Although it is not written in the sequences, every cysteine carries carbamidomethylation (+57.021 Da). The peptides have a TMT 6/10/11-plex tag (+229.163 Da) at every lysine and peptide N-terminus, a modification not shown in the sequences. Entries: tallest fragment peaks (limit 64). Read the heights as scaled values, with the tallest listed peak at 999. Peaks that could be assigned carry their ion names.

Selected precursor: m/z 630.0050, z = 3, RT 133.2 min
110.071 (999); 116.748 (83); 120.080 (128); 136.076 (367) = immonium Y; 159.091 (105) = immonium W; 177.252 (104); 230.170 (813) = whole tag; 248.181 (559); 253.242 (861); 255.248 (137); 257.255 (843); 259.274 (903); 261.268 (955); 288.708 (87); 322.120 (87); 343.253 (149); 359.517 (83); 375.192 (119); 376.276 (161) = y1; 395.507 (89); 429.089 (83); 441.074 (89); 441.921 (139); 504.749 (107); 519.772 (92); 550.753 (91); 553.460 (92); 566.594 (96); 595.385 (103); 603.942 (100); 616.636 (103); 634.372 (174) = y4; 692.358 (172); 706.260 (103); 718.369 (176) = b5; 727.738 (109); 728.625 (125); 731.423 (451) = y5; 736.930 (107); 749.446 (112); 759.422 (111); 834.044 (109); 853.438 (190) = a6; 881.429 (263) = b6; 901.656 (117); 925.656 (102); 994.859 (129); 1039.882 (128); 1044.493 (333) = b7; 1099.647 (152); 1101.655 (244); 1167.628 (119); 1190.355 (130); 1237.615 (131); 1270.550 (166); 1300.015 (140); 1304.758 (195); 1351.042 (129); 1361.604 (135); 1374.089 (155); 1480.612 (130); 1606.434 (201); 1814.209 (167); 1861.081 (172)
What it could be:
- WTGSGYYLPSGNK | fairly high
Chemical formula: C82[13C]8H132N18[15N]2O24
Calculated monoisotopic mass: 1886.9932 Da
Intensity explained: 22%
Bond coverage: 6 of 12
Protein match: Uncharacterized protein (MGAL_10B034925, A0A8B6FB62)
Location: 122-134
Species: Mytilus galloprovincialis
Precursor neutral mass: 1886.993 Da
Order taken from the database: W1-G5, S10-N12

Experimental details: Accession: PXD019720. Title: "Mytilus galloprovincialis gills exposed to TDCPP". The sample derives from Mytilus galloprovincialis. Sample details: run type: fraction series; material: gills; mixed conditions: control, solvent control (acetone) and TDCPP 10 µg/L at 7 and 28 days; extract: high pH reversed-phase peptide fraction; fraction: fraction 7. Protein cleavage by trypsin. Acquisition instrument: LTQ Orbitrap Elite.